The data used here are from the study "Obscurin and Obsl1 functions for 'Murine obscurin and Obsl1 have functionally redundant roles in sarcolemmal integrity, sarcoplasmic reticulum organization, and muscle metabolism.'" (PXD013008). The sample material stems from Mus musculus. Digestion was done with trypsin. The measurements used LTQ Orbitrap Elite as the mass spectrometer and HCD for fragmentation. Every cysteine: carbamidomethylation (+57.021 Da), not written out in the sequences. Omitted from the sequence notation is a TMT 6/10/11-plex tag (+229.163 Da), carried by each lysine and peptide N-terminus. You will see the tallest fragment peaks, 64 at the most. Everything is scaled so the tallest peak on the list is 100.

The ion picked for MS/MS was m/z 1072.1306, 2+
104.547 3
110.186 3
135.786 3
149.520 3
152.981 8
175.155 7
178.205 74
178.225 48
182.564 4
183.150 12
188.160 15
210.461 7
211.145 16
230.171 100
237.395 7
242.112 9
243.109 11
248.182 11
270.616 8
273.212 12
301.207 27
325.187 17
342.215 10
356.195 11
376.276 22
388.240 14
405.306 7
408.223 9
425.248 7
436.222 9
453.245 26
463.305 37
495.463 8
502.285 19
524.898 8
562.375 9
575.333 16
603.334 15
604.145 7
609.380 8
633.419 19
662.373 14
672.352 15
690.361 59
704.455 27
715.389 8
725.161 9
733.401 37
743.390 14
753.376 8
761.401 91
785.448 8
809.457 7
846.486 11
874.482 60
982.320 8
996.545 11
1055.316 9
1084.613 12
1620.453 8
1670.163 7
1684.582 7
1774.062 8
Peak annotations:
LP-CO internal	183.150
LP internal	211.145
intact tag	230.171
NQ internal	243.109
a1	273.212
b1	301.207
PIN internal	325.187
INQ internal	356.195
y1	376.276
b2	388.240
PINQ internal	453.245
y2	463.305
b3	502.285
y3	562.375
a4	575.333
b4	603.334
y4	633.419
a5	662.373
b5-H2O	672.352
b5	690.361
y5	704.455
a6	733.401
b6-H2O	743.390
b6	761.401
a7	846.486
b7	874.482
b9	1084.613
Suggested sequence: ASNTSALPINQIAAVSK
P(correct): 99%
Chemical formula: C88[13C]8H165N23[15N]2O29 | Monoisotopic mass: 2142.2414 Da | Precursor mass error: +2.4 ppm | Intensity explained: 66% | Bond coverage: 13 of 16 | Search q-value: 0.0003 | Source protein: Trifunctional enzyme subunit alpha, mitochondrial (Hadha, Q8BMS1) | Location: 473-489 | Protein's organism: Mus musculus | Peptide ends: one end was not made by the enzyme | Order taken from the database: P8-I9, N10-I12